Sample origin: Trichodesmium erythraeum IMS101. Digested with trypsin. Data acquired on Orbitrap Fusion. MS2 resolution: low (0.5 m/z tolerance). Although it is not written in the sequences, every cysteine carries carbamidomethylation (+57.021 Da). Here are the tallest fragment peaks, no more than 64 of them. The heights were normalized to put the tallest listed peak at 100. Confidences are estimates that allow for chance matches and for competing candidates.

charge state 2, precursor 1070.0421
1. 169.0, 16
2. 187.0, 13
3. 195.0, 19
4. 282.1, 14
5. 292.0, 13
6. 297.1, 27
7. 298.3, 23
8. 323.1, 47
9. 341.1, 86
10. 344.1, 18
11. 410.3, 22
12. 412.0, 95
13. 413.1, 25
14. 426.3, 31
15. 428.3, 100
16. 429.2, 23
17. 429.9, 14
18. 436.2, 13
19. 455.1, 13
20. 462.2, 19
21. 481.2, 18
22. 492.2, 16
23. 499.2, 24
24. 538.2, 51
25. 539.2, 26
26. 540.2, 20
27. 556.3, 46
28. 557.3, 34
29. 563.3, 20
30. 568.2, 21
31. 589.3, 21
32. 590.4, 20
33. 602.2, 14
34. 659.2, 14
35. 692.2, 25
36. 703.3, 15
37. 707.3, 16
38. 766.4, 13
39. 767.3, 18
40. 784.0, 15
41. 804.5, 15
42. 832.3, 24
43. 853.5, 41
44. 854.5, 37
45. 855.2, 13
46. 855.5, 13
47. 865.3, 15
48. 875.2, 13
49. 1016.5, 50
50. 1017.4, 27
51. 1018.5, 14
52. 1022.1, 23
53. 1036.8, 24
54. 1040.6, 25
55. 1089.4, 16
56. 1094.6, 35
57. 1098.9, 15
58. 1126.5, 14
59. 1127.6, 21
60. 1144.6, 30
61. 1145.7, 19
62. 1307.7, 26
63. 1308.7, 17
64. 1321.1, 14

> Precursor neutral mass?
Using (m/z − 1.00728) × 2, the mass is 2138.070 Da.

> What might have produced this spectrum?
[Gln->pyro-Glu]-QTQASGFEYQYPTVKPALK
Chance of being right: 99%
Other possibilities: none

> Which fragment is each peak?
195.0 [b2-18]; 323.1 [b3-18]; 341.1 [b3]; 410.3 [y4-18]; 412.0 [b4]; 413.1 [b4 iso1]; 428.3 [y4]; 429.2 [y4 iso1]; 481.2 [b5-18]; 499.2 [b5]; 538.2 [b6-18 or y5-18]; 556.3 [y5 or b6]; 703.3 [b7]; 832.3 [b8]; 853.5 [y8]; 1016.5 [y9]; 1017.4 [y9 iso1]; 1127.6 [y10-17]; 1144.6 [y10]; 1145.7 [y10 iso1]; 1307.7 [y11]; 1308.7 [y11 iso1]

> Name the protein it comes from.
NAD-dependent epimerase/dehydratase (Tery_3948, Q10XP8), residues 284 to 302.

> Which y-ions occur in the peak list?
y4, y8, y9, y10 and y11.